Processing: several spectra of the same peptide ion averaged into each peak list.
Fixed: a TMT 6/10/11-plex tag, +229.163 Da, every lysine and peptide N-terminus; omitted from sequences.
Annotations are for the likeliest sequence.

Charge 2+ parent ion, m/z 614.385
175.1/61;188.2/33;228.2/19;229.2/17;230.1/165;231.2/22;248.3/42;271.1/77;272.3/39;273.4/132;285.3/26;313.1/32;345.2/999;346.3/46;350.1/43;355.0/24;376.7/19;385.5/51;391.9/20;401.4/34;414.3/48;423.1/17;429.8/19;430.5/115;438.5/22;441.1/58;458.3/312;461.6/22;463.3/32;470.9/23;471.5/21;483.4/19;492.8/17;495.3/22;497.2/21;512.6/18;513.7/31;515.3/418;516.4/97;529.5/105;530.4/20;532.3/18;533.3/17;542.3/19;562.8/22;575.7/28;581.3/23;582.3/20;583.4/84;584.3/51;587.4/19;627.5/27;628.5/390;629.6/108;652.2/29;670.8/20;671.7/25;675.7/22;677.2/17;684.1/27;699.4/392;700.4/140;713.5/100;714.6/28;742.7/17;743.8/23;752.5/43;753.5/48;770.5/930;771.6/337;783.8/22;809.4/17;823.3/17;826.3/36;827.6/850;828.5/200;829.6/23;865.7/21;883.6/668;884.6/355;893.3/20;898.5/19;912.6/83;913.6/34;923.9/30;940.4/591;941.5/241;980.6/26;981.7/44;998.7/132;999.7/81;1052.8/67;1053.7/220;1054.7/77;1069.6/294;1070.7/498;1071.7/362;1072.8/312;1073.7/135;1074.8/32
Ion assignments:
ion	m/z
y1 +R	175.1
y3 +LI	401.4
y5 +AG	529.5
y7 +IA	713.5
y8 +G	770.5
y9 +I	883.6
b1 +D	345.2
b3 +IG	515.3
b4 +I	628.5
b5 +A	699.4
b7 +AG	827.6
b8 +L	940.4
b9 +I	1053.7
y6-NH3	583.4
y8-NH3	753.5
a2	430.5
a8	912.6
y4 or b2	458.3
b3+i	516.4
y5+i	530.4
b4+i	629.6
b5+i	700.4
y7+i	714.6
y8+i	771.6
b7+i	828.5
y9+i	884.6
b8+i	941.5
b9+i	1054.7
Likeliest peptide: DIGIAAGLIR
Probability correct: 0.99
Mods: only the fixed ones
Elemental formula: C52[13C]4H99N14[15N]O15
Explained intensity: 67%

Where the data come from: The biological source of the sample is Zea mays. The fragments were produced by CID. Low-resolution MS/MS; allow 0.5 m/z on fragment masses.